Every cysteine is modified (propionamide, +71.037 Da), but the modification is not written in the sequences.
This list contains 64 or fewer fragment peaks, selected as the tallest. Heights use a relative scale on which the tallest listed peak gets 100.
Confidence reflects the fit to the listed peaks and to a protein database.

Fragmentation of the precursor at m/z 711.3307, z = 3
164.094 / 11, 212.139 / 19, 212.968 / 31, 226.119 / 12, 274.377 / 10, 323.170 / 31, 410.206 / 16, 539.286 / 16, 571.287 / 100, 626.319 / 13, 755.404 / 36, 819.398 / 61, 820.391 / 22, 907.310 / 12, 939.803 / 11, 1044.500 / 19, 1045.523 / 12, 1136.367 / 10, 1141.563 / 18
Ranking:
#1 ANTNM(+15.99)EVSQPPQPALEM(+15.99)SR (0.60)
Fragment assignments: [(571.29, "y10^2"), (819.40, "y7"), (755.40, "y7-CH4SO"), (323.17, "int(QPP)"), (1044.50, "y9"), (1141.56, "y10"), (410.21, "y7^2"), (539.29, "y10-CH4SO^2"), (626.32, "y11-H2O^2"), (226.12, "int(QP)")]

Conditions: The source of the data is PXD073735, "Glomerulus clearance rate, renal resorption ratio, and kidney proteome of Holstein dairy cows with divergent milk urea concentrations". Sample: Bos taurus. Conditions of this sample: strain: German Holstein; material: kidney cortex and medulla; medium: total mixed ration, 15% crude protein. Proteins were cut into peptides with trypsin. Measured on Q Exactive HF.